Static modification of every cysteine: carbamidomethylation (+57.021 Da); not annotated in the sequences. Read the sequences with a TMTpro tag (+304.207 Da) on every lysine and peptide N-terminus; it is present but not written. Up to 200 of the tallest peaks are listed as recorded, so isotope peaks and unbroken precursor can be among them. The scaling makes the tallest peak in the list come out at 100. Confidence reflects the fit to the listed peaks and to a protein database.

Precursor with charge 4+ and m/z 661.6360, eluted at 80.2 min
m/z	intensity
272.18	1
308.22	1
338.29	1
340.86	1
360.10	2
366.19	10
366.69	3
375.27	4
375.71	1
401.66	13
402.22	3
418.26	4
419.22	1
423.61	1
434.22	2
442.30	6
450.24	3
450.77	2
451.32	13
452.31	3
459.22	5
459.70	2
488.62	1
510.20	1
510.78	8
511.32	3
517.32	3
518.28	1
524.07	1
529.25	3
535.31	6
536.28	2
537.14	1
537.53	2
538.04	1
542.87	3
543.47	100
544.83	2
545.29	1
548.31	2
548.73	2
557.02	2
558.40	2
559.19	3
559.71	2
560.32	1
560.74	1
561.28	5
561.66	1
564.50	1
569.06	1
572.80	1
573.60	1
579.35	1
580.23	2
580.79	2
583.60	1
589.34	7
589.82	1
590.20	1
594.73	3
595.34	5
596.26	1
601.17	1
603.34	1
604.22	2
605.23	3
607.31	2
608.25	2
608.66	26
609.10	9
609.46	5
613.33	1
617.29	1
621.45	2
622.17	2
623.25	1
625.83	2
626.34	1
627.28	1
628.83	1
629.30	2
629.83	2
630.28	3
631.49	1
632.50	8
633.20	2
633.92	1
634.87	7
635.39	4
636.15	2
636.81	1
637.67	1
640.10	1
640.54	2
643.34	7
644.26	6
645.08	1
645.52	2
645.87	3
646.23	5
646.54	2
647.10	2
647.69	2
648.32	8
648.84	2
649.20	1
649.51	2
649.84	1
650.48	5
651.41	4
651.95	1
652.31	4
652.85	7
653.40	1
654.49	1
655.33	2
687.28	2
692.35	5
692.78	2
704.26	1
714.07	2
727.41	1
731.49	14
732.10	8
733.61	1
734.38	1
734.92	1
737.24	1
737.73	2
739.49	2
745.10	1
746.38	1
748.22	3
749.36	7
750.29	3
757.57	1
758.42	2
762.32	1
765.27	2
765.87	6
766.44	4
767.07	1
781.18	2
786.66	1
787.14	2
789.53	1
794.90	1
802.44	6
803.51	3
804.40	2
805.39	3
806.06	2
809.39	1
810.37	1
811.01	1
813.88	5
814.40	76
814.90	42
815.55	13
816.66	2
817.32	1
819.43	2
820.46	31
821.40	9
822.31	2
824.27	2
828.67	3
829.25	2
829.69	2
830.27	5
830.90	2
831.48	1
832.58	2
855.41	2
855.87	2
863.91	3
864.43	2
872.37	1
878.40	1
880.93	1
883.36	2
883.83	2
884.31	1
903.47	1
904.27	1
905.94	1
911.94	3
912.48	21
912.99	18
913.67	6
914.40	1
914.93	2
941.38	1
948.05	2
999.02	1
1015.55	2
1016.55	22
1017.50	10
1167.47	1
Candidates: {"ETITAPVPFDFTHKK": "very strong"}
Monoisotopic mass: 2642.5254 Da | Matched intensity: 41% | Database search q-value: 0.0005 | Measured neutral mass: 2642.515 Da | Order taken from the database: E1-T2, P6-V7, F9-K14
Peaks accounted for:
mz,ion
451.32,y1
452.31,y1 isotope
535.31,b2
536.28,b2 isotope
543.47,y8+++
608.66,y10+++
648.32,b3
749.36,b4
750.29,b4 isotope
765.87,y7++
802.44,b5-H2O
803.51,b5-H2O isotope
814.40,y8++
820.46,b5
821.40,b5 isotope
912.48,y10++
1016.55,b7
1017.50,b7 isotope

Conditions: organism=Homo sapiens. Chemical proteomic (activity-based protein profiling) study of bicyclopyrrolidine acrylamide stereoprobes to find proteins they engage stereoselectively in human cancer cells, leading to a TRMT112 ligand that acts only in the METTL5 complex. These runs are fractions of one TMT multiplex from protein-directed ABPP in Ramos cells pretreated with non-alkyne competitors or DMSO and then with stereomatched alkyne probes. The sample: strain: Ramos; material: cells; extract: streptavidin enrichment of probe-labelled proteins (protein-directed ABPP); method: TMT multiplex, MS3, Orbitrap; multiplexed conditions: DMSO or competitors FWG-1A, FWG-1B, FWG-2A, FWG-2B (50 µM, 3 h) followed by alkyne probes FWG-3A, FWG-3B, FWG-4A, FWG-4B (10 µM, 1 h); fraction: 09. Protease for the digest: trypsin. The spectra were recorded with CID fragmentation. The fragment scans are low resolution (about ±0.5 m/z).